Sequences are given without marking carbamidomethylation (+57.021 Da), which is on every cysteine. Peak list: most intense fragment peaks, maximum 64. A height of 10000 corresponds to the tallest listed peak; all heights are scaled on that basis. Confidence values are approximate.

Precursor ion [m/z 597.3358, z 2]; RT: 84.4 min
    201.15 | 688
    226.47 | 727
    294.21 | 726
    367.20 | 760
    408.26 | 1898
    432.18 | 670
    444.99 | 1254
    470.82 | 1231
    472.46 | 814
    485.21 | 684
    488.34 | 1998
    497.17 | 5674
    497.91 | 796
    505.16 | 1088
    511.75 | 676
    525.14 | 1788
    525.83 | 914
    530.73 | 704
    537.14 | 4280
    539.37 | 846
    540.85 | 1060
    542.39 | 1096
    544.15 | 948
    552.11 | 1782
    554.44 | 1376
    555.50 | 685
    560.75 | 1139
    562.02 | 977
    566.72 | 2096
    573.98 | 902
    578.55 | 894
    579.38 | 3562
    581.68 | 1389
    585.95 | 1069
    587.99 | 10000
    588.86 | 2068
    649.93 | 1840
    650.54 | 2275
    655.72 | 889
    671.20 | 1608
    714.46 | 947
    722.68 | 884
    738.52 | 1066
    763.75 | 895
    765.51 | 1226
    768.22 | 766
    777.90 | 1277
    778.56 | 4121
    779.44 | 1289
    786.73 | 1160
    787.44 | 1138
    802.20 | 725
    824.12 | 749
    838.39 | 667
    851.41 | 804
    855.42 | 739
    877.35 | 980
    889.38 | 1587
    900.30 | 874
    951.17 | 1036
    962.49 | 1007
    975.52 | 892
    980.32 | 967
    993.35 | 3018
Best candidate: SLSQQIENIR[Label:13C(6)] - 0.99
Molecular formula: C43[13C]6H86N16O18
Calculated mass: 1192.6507 Da
Precursor error: +5.3 ppm
Protein match: Collagen alpha-1(I) chain (Col1a1, P11087)
Residues: 1226-1235
Stretches of unproven order: S1-L2, S3-Q4, I9-R10
Peak annotations:
y2: 294.21
y3: 408.26
y4: 537.14
y5: 650.54
y6: 778.56
y8: 993.35
y8²⁺: 497.17
b2: 201.15
b5: 544.15
b8: 900.30
y8-H2O: 975.52
b7-H2O: 768.22
precursor-H2O²⁺: 587.99
y6 M+1: 779.44

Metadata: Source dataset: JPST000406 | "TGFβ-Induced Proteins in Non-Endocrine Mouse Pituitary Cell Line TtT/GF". Sample: Mus musculus. TtT/GF cells SILAC-labelled (light Arg/Lys vs 13C6 Arg/Lys); vehicle (light) mixed with TGFβ or SB431542 (heavy) samples; proteins fractionated into about 24 fractions; LC-MS/MS on LTQ Orbitrap. Recorded for this sample: strain: TtT/GF; material: cultured cells; silac mix: vehicle (light) and TGFβ (heavy); fraction: fraction 9. Enzyme used for proteolysis: trypsin. Source instrument: LTQ Orbitrap. Fragment m/z values are accurate only to about 0.5.